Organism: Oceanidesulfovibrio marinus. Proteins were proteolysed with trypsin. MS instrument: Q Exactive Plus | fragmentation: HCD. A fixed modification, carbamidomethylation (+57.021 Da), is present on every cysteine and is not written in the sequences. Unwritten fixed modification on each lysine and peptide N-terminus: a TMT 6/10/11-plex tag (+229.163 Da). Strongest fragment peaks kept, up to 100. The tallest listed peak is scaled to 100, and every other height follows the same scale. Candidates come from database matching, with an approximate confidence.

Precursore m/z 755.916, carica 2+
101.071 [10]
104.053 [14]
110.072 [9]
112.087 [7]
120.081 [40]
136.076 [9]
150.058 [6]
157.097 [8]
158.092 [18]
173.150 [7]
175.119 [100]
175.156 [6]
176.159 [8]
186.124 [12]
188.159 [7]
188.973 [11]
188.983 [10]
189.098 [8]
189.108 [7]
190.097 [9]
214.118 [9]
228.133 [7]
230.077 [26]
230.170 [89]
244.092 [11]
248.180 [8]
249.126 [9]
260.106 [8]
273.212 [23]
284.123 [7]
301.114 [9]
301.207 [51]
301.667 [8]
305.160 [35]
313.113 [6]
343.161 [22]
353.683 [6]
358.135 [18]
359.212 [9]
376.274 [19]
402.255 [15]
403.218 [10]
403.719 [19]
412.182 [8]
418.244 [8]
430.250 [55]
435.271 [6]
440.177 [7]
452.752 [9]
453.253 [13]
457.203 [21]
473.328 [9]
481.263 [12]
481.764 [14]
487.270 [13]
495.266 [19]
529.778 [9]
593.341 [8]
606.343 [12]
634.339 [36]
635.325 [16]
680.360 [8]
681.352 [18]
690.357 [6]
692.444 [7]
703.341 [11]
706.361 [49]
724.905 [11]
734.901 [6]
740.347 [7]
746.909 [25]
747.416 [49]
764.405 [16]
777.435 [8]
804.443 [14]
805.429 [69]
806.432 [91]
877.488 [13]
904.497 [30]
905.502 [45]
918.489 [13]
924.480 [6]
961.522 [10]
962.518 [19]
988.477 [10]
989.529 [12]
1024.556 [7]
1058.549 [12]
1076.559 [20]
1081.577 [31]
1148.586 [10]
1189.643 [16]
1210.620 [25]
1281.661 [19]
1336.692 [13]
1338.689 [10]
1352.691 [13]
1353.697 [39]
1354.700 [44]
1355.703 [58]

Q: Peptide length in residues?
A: 12 residues.

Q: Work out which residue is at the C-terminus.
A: R, that is, arginine.

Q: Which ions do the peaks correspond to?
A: [(175.119, "y(1)"), (230.170, "cleaved tag"), (430.250, "b(2)"), (301.207, "b(1)"), (747.416, "b(5)"), (120.081, "immonium F"), (634.339, "b(4)"), (305.160, "y(2)-NH3"), (1081.577, "y(10)"), (746.909, "prec-H2O^2"), (1210.620, "y(11)"), (273.212, "a(1)"), (1076.559, "b(9)"), (158.092, "y(1)-NH3"), (764.405, "y(7)"), (1189.643, "b(10)"), (402.255, "a(2)"), (804.443, "b(6)"), (487.270, "b(3)"), (877.488, "y(8)"), (918.489, "b(7)"), (1058.549, "b(9)-H2O"), (606.343, "a(4)"), (989.529, "b(8)"), (418.244, "y(3)-NH3"), (593.341, "y(5)"), (1024.556, "y(9)"), (112.087, "immonium R-NH3"), (690.357, "y(6)-NH3"), (435.271, "y(3)")]

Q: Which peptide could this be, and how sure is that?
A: AEGFLGNASLFR [almost certain]

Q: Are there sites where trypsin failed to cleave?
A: No, none.

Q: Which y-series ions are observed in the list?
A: y1, y3, y5, y7, y8, y9, y10 and y11.

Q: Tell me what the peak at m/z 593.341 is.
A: What appears at m/z 593.341 is y(5), namely the last 5 residues (ASLFR), charge 1+.

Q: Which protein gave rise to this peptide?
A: Type II glyceraldehyde-3-phosphate dehydrogenase (DQK91_05235, A0A6P1ZL63), residues 252 to 263.